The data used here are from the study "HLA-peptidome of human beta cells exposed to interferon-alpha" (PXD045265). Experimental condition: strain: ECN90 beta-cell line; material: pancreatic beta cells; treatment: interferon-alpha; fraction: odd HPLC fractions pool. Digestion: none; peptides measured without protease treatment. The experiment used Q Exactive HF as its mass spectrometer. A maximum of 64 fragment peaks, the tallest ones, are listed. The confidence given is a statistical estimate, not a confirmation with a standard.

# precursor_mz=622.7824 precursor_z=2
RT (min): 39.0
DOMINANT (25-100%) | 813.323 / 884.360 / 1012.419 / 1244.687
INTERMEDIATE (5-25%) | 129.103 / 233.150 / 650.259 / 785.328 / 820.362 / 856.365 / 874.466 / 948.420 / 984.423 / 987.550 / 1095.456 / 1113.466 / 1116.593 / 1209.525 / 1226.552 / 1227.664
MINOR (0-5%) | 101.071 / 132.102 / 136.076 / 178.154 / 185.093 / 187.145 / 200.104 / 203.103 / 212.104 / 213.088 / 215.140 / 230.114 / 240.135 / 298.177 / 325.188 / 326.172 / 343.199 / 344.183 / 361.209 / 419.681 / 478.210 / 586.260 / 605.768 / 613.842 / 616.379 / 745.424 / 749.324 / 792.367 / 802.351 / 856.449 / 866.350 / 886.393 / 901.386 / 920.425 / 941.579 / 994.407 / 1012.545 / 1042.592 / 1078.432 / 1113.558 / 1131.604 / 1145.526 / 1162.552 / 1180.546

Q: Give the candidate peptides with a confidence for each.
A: {"SRSM[+15.9949]GDYAQTL": "near certain"}

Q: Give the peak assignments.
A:
  1012.419 b9
  884.360 b8
  813.323 b7
  233.150 y2
  1113.466 b10
  650.259 b6
  948.420 b9-64
  820.362 b8-64
  1095.456 b10-18
  856.365 a8
  984.423 a9
  785.328 a7
  343.199 y3-18
  132.102 y1
  215.140 y2-18
  866.350 b8-18
  136.076 Y immonium
  586.260 b6-64
  749.324 b7-64
  200.104 int(AQ)
  101.071 Q immonium
  230.114 int(QT)
  994.407 b9-18
  344.183 y3-17
  361.209 y3
  212.104 int(QT-18)
  478.210 b4